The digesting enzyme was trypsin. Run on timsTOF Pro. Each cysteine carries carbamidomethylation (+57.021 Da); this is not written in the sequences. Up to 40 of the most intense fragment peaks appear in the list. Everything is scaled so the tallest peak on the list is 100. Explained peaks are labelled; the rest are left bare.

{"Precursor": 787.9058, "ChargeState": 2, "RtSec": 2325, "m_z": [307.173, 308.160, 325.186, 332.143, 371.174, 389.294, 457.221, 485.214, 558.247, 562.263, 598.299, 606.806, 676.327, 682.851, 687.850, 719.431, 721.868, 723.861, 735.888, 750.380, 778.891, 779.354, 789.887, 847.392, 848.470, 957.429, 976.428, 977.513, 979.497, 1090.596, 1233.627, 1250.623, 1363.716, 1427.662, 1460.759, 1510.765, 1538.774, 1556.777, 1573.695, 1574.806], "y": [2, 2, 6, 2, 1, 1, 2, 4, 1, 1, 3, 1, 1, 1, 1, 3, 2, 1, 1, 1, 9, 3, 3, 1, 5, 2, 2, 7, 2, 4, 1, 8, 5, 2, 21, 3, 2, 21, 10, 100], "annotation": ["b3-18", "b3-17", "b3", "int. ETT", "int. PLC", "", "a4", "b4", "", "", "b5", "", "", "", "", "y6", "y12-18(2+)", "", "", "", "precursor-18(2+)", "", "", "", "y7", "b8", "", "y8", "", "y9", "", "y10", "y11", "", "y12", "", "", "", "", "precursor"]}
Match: NPLCLEETTEIKK
Match probability: 99%
Molecular formula: C67H115N17O24S | Calculated monoisotopic mass: 1573.8022 Da | Precursor error: -3.2 ppm | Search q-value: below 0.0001 | Precursor neutral mass: 1573.797 Da